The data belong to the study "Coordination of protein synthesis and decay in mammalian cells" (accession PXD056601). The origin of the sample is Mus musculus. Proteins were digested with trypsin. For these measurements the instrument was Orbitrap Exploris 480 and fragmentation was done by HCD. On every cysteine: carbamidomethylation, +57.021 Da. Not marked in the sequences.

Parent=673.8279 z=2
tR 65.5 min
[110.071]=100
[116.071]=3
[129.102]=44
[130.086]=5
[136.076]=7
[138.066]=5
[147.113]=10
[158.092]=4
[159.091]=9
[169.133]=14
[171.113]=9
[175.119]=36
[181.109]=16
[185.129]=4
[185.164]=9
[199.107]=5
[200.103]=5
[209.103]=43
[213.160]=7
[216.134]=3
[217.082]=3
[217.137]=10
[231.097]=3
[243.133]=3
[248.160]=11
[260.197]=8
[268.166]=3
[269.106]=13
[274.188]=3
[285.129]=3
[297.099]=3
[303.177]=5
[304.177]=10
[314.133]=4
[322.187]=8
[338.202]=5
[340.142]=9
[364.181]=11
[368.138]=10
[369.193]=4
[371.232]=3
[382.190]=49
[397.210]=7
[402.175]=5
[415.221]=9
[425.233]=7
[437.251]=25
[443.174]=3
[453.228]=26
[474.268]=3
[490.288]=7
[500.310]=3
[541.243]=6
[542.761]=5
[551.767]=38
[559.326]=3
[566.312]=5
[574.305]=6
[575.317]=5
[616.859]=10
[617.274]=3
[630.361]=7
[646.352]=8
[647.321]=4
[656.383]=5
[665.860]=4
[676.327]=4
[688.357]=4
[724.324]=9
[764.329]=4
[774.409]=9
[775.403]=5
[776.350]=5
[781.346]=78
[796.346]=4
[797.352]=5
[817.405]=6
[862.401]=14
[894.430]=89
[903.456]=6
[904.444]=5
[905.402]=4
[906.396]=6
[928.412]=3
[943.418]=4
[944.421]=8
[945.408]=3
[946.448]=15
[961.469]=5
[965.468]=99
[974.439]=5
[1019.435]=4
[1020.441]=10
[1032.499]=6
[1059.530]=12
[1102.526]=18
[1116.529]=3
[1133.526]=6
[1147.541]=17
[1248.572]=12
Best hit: LMHAIGGDDYVR, 0.99
Mods: none; Formula: C58H91N17O18S; Theoretical neutral mass: 1345.6449 Da; Mass error: -2.7 ppm; From protein: Prenylcysteine oxidase 1 (Pcyox1, Q9CQF9); Observed mass: 1345.641 Da; Residues whose order the peaks leave open: L1-M2, G7-D9
Ions assigned: [(110.071, "immonium H"), (136.076, "immonium Y"), (158.092, "y1-NH3"), (171.113, "int. IG"), (175.119, "y1"), (181.109, "int. HA-CO"), (185.129, "int. AI"), (209.103, "int. HA"), (217.137, "a2"), (269.106, "int. MH"), (274.188, "y2"), (322.187, "int. HAI"), (340.142, "int. MHA"), (364.181, "b3-H2O"), (382.190, "b3"), (425.233, "a4"), (437.251, "y3"), (453.228, "b4"), (542.761, "y10-H2O 2+"), (551.767, "y10 2+"), (566.312, "b5"), (724.324, "y6"), (781.346, "y7"), (894.430, "y8"), (965.468, "y9"), (1102.526, "y10")]